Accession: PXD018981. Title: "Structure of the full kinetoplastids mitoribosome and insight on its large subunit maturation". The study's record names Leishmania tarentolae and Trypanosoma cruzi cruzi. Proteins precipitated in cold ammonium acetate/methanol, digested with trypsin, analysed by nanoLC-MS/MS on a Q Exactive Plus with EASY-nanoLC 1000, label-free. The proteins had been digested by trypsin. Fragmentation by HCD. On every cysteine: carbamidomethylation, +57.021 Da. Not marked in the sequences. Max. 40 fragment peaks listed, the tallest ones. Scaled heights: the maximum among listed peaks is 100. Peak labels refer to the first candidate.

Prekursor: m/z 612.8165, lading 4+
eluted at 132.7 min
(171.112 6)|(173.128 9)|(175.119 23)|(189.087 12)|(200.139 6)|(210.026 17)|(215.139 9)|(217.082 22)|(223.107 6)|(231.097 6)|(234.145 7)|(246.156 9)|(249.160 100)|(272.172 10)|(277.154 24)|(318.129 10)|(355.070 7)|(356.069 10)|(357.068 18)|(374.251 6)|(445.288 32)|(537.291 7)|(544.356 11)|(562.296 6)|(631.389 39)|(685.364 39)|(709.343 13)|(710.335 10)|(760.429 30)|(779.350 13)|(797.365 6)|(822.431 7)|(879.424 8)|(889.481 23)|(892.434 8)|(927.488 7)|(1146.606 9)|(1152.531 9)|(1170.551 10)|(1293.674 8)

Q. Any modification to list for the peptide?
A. No modification to report.

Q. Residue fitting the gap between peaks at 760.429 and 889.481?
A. The gap amounts to 129.052; the matching residue is glutamate (E) at residue mass 129.043.

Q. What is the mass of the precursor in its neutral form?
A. 2447.237 Da, where the mass equals 4 times (m/z − 1.00728).

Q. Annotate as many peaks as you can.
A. 175.119 = y1 +R, 246.156 = y2 +A, 374.251 = y3 +K, 445.288 = y4 +A, 544.356 = y5 +V, 631.389 = y6 +S, 760.429 = y7 +E, 889.481 = y8 +E, 1146.606 = y11 +SGL, 1293.674 = y12 +F, 277.154 = b2 +LY, 249.160 = a2, 171.112 = int GL, 189.087 = int SE-CO, 200.139 = int AK, 217.082 = int SE, 231.097 = int ET, 318.129 = int SET, 562.296 = int PLHDV

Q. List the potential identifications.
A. LYSETPLHDVFSGLEESVAKAR
P(correct): 99%
Close rivals: nothing close

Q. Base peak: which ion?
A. m/z 249.160 represents a2, namely the first 2 residues (LY), charge 1+, minus CO.